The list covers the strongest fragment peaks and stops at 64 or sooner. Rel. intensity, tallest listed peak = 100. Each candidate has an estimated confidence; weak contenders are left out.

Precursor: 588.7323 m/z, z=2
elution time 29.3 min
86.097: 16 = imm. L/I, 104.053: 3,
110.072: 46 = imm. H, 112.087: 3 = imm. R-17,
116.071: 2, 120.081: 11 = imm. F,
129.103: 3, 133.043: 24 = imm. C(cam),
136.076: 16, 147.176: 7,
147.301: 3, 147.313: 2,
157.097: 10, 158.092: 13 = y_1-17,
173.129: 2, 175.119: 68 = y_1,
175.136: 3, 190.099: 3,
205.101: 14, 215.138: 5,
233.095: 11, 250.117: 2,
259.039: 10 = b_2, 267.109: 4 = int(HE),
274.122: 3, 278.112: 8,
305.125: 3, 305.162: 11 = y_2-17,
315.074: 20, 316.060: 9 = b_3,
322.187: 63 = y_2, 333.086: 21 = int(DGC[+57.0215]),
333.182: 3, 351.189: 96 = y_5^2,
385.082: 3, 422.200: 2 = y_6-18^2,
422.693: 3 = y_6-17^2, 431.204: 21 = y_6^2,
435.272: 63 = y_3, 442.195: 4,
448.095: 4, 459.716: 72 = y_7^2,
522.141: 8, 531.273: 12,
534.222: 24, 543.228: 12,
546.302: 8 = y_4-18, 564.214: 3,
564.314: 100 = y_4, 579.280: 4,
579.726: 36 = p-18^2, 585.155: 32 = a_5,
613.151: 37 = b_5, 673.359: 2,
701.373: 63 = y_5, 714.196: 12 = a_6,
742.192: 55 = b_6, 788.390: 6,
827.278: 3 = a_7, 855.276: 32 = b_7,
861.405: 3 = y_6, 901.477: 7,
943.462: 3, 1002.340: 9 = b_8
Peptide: C[+39.9949]DGC[+57.0215]HEIFR - 0.75; or none of these - 0.25

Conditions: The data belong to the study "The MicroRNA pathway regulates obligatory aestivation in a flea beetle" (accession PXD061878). The specimen is from Psylliodes chrysocephalus. Sample details: material: whole body, adult females (pool of 4). Proteins were subjected to digestion with trypsin. Spectra were recorded on Q Exactive using HCD fragmentation.